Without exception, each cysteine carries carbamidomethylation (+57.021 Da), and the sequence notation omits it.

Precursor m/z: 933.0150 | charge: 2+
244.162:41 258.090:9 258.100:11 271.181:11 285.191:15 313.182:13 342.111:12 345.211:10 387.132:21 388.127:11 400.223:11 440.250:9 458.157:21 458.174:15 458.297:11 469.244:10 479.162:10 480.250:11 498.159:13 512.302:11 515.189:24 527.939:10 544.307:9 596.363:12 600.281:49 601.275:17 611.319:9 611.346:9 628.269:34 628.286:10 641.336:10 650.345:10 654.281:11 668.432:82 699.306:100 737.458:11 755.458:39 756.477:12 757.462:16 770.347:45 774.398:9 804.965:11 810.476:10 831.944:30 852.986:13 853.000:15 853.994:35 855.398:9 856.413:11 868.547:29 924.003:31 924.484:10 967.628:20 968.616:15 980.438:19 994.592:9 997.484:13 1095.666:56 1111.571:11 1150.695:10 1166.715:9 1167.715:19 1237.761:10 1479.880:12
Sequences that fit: {"CPEAGLAAQVISPLLTPK": "secure"}
Mods: only the fixed ones
Bonds covered: 15 of 17
From protein: Epidermal growth factor receptor kinase substrate 8-like protein 3 (EPS8L3, Q8TE67)
Protein positions: 328-345
Taxon: Homo sapiens
Measured neutral mass: 1864.015 Da
Explained peaks: y2 (244.162), b2 (258.090), y3 (345.211), b3 (387.132), b4 (458.174), y4 (458.297), b5 (515.189), a6 (600.281), b6 (628.269), y6 (668.432), b7 (699.306), y7-H2O (737.458), y7 (755.458), b8 (770.347), y17++ (853.000), y8 (868.547), p-H2O++ (924.003), p-NH3++ (924.484), y9 (967.628), b10-NH3 (980.438), b10 (997.484), y10 (1095.666), y11 (1166.715), y12 (1237.761)

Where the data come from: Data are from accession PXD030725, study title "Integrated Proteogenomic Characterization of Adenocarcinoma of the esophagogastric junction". Sample species: Homo sapiens. Sample conditions: material: esophagogastric junction tissue. Proteins were subjected to digestion with trypsin. Acquisition was done on autoflex.